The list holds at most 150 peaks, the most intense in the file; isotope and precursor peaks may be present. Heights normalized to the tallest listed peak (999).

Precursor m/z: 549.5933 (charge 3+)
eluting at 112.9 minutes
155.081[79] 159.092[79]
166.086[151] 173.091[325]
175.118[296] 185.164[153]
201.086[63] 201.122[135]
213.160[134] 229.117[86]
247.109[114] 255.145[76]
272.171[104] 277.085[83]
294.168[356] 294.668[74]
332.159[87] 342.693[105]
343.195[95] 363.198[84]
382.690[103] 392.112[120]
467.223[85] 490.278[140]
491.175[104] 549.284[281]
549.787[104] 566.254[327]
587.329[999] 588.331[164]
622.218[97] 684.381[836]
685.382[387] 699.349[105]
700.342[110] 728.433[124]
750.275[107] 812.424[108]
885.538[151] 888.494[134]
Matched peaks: [(175.12, "y1 +R"), (272.17, "y2 +P"), (490.28, "y4 +AF"), (587.33, "y5 +P"), (294.17, "y5^2+"), (684.38, "y6 +P"), (342.69, "y6^2+"), (247.11, "b2 +VM(ox)"), (491.18, "b4 +ED"), (622.22, "b5 +M"), (750.28, "b7 +AG"), (255.15, "y2-NH3"), (277.09, "internal-M(ox)E"), (392.11, "internal-M(ox)ED"), (294.67, "y5^2+ M+1"), (343.20, "y6^2+ M+1"), (588.33, "y5 M+1"), (685.38, "y6 M+1")]
Best candidate: VM(ox)EDMAGVNPPAFPR, probability 0.95
Molecular formula: C71H111N19O22S2 | Theoretical neutral mass: 1645.7592 Da | Matched intensity: 59% | Protein: Glyceraldehyde-3-phosphate dehydrogenase-like protein (gap2, Q02PG5) | Residues: 447-461 | Species: Pseudomonas aeruginosa | Precursor neutral mass: 1645.758 Da | Stretches of unproven order: V1-M2, E3-D4, A6-G7, V8-N9, A12-F13

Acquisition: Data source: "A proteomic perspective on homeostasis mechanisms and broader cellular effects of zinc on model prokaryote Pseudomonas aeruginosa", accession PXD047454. The sample originates from Pseudomonas aeruginosa PAO1. Conditions of this sample: material: cells; medium: M9 minimal medium; time: 16 h (mid-log phase). Digestion: trypsin. These spectra were measured on Q Exactive.